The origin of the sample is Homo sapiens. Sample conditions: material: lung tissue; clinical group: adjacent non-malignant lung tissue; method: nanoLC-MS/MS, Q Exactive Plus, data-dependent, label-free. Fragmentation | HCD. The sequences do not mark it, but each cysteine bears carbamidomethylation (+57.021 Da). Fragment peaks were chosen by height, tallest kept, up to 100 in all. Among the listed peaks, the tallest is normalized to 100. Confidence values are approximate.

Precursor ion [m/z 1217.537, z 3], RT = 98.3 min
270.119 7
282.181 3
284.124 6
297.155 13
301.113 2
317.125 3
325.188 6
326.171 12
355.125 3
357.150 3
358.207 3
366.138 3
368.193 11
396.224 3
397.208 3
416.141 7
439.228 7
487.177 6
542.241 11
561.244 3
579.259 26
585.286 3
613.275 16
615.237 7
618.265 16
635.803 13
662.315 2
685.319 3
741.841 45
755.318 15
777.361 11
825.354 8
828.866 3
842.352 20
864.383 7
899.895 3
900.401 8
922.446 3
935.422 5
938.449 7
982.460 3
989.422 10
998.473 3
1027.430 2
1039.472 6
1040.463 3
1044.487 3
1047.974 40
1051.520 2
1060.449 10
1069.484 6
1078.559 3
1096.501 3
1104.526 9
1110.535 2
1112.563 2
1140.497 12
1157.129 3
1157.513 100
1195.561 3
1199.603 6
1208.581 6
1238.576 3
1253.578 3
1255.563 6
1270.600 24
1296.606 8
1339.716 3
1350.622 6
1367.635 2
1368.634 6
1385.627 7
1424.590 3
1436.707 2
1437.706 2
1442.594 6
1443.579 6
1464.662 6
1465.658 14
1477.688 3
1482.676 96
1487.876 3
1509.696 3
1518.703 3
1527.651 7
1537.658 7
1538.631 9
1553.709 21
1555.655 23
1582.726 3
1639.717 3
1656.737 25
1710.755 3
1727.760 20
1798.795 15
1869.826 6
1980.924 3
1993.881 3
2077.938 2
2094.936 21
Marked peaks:
270.119: y2
282.181: int. PLA
284.124: int. APD
297.155: int. PQA
325.188: int. NPL
326.171: int. PDL
355.125: b4-NH3
357.150: y3
368.193: int. PQAA
396.224: int. NPLA
397.208: int. APDL
439.228: int. PQAAA
561.244: y5
579.259: y11^2
618.265: y6
635.803: y12^2
741.841: y14^2
755.318: y7
777.361: y15^2
842.352: y8
989.422: y9
1060.449: y10
1140.497: y11-NH3
1157.513: y11
1253.578: y12-NH3
1270.600: y12
1296.606: y25-NH3^2
1385.627: y13
1464.662: y14-H2O
1465.658: y14-NH3
1482.676: y14
1553.709: y15
Sequence: QDAGACEVNPLACLPQAAACAPDLPAFSHGGFSHN - fairly confident
Calculated mass: 3649.6137 Da
Share of listed intensity explained: 56%
Bonds covered: 13 of 34
From protein: Amine oxidase [copper-containing] 3 (AOC3, Q16853)
Position in protein: 729-763
Protein's organism: Homo sapiens
Neutral mass: 3649.589 Da
Order taken from the database: Q1-C20, G31-F32, H34-N35